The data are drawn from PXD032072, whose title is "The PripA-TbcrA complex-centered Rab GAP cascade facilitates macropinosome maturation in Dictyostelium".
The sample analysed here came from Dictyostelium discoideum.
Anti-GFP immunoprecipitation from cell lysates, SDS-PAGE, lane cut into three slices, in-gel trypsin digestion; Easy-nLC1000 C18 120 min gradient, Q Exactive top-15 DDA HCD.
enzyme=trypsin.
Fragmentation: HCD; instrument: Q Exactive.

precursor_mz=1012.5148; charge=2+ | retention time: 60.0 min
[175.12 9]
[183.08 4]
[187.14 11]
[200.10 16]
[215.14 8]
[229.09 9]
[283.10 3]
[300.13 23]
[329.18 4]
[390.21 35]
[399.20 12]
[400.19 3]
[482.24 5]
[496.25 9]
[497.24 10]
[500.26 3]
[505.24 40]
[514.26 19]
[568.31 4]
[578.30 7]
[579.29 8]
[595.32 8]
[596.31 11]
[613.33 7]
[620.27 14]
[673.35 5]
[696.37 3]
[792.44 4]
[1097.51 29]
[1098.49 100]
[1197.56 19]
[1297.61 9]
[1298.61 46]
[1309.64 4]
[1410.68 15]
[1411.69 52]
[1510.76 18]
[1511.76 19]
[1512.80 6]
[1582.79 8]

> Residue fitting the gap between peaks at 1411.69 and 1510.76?
Gap of 99.07 observed, consistent with residue mass 99.07 for valine (V).

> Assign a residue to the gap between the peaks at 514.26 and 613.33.
Observed difference: 99.07. Matching residue: valine (V). Residue mass: 99.07.

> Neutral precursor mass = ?
2023.015 Da, which is the difference m/z − 1.00728 multiplied by 2.

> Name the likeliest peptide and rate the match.
TINNAVITVPAYFN[+0.9840]DSQR, probability 99%

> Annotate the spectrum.
| m/z | ion |
|---|---|
| 175.12 | y1 |
| 187.14 | a2 |
| 215.14 | b2 |
| 229.09 | internal NN |
| 300.13 | internal NNA |
| 329.18 | b3 |
| 390.21 | y3 |
| 399.20 | internal NNAV |
| 496.25 | b5-H2O |
| 497.24 | b5-NH3 |
| 505.24 | y4 |
| 514.26 | b5 |
| 595.32 | b6-H2O |
| 596.31 | b6-NH3 |
| 613.33 | b6 |
| 620.27 | y5 |
| 1098.49 | y9 |
| 1197.56 | y10 |
| 1298.61 | y11 |
| 1411.69 | y12 |
| 1510.76 | y13 |
| 1511.76 | y13 isotope |